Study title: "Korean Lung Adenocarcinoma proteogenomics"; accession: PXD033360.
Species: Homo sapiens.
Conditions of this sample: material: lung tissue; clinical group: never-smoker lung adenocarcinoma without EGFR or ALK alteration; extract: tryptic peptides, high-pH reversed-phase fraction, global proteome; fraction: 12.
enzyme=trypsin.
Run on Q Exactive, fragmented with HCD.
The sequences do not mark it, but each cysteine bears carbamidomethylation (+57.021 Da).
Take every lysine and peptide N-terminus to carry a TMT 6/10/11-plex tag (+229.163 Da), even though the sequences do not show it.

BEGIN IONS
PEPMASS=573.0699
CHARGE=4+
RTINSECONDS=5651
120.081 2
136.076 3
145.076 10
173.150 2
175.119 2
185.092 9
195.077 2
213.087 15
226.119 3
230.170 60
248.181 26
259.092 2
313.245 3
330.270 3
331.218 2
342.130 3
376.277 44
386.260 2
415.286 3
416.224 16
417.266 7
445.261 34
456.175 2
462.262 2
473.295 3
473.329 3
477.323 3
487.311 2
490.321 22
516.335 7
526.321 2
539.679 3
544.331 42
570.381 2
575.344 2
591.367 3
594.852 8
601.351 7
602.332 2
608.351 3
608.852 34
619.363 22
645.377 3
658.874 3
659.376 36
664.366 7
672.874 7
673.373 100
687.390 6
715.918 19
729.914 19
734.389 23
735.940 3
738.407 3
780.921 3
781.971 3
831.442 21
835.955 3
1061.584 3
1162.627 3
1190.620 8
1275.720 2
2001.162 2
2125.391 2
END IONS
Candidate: SGAVEGKEELPDENK - 0.99
Mods: only the fixed ones
Elemental formula: C90[13C]12H168N21[15N]3O34
Calculated mass: 2288.2468 Da
Backbone bonds with an ion: 9 of 14
Organism: Homo sapiens
Cleavage: one end was not made by the enzyme
Residues whose order the peaks leave open: S1-A3, G6-E8, E9-L10
Matched peaks: 185.092 [internal PD-CO] | 213.087 [internal PD] | 230.170 [tag ion] | 259.092 [internal EE] | 342.130 [internal PDE] | 376.277 [y1] | 415.286 [internal GK] | 416.224 [y5^2] | 417.266 [a3] | 445.261 [b3] | 456.175 [internal PDEN] | 473.295 [y2-NH3] | 487.311 [internal KE] | 490.321 [y2] | 516.335 [a4] | 526.321 [b4-H2O] | 544.331 [b4] | 601.351 [y3-H2O] | 602.332 [y3-NH3] | 608.852 [b8^2] | 619.363 [y3] | 645.377 [a5] | 664.366 [b9-H2O^2] | 673.373 [b5] | 729.914 [b10^2] | 734.389 [y4] | 831.442 [y5] | 835.955 [b12^2]